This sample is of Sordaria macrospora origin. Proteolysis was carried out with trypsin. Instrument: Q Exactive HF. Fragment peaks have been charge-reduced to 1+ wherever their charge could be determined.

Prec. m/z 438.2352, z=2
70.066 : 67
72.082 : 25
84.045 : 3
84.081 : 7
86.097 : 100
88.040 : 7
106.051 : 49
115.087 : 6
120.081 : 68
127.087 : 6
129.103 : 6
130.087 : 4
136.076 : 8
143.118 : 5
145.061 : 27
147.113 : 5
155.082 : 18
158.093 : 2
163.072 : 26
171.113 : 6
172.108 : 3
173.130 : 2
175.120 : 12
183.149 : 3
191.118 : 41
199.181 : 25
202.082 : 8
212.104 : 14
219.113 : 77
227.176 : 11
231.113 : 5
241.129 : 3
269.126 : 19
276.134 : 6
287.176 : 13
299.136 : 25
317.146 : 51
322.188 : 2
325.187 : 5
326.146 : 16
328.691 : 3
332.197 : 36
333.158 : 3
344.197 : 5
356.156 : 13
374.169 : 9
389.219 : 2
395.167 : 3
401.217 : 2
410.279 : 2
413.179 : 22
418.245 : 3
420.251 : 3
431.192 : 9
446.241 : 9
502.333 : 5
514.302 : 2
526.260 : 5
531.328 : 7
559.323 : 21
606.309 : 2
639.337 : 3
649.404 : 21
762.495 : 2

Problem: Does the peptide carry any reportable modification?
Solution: No modification to report.

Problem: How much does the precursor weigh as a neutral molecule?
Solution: It is 874.456 Da, since (m/z − 1.00728) × 2 gives that value.

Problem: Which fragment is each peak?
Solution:
m/z 70.066: imm P
m/z 86.097: imm L/I
m/z 88.040: y1-H2O
m/z 106.051: y1
m/z 120.081: imm F
m/z 127.087: int GP-CO
m/z 143.118: int LG-CO
m/z 145.061: y2-H2O
m/z 155.082: int GP
m/z 163.072: y2
m/z 171.113: int LG
m/z 191.118: a2
m/z 199.181: int LL-CO
m/z 202.082: y3-H2O
m/z 212.104: int GGP
m/z 219.113: b2
m/z 227.176: int LL
m/z 269.126: int GGPG
m/z 299.136: y4-H2O
m/z 317.146: y4
m/z 325.187: int LGGP
m/z 332.197: b3
m/z 356.156: y5-H2O
m/z 374.169: y5
m/z 413.179: y6-H2O
m/z 431.192: y6
m/z 526.260: y7-H2O
m/z 531.328: a6
m/z 559.323: b6

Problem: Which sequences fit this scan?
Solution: FALLGGPGGS
Confidence in the match: 0.99

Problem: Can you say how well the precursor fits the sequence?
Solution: The m/z calculates to 438.2347, so the error is +1.1 ppm.

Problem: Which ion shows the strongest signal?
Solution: The signal at m/z 86.097 corresponds to imm L/I, namely the immonium ion of leucine or isoleucine.

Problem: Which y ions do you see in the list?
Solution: y1, y2, y4, y5 and y6.

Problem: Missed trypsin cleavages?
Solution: It has none.